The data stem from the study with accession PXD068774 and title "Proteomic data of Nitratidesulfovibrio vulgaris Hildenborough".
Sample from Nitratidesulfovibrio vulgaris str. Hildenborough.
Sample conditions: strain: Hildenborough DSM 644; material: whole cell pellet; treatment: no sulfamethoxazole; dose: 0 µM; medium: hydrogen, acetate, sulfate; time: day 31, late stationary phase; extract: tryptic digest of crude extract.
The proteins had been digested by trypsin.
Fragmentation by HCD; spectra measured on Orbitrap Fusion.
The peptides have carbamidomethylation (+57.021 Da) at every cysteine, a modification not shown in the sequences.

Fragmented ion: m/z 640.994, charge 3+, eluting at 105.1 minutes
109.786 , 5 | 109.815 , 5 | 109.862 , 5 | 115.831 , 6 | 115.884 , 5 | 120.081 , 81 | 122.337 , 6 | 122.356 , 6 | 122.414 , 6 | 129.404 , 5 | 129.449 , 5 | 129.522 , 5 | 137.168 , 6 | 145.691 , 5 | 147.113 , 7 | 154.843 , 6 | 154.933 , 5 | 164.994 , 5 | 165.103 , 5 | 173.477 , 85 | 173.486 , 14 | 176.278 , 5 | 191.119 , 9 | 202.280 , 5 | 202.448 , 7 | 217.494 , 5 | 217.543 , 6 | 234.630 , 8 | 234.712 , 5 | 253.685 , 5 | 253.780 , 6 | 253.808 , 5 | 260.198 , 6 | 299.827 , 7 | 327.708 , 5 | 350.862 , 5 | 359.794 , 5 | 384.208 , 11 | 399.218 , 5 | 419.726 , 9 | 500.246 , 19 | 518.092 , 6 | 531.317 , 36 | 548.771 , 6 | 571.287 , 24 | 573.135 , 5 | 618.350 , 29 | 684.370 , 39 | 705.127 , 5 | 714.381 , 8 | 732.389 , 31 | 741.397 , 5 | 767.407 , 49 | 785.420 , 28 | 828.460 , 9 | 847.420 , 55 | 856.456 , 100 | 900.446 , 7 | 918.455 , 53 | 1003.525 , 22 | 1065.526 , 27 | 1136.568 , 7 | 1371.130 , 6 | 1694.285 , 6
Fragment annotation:
Imm-F	120.081
y1	147.113
y2	260.198
b7-H2O(2+)	384.208
b8-H2O(2+)	419.726
b4	500.246
y5	531.317
b5	571.287
y6	618.350
b6	684.370
y7-H2O	714.381
y7	732.389
b7-H2O	767.407
b7	785.420
a8	828.460
y8	847.420
b8	856.456
y9-H2O	900.446
y9	918.455
b9	1003.525
y10	1065.526
y11	1136.568
ID: DRLDALTAFADNSPSSLK (confident)
Mods: none; Chemical formula: C82H133N23O30; Monoisotopic mass: 1919.9589 Da; Explained intensity: 67%; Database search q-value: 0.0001; From protein: Ancillary SecYEG translocon subunit/Cell division coordinator CpoB TPR domain-containing protein (DVU_1952, Q72AP0); Location: 89-106; Taxon: Nitratidesulfovibrio vulgaris; Precursor neutral mass: 1919.960 Da; Order not fixed by the main ion series: D1-D4, P14-S16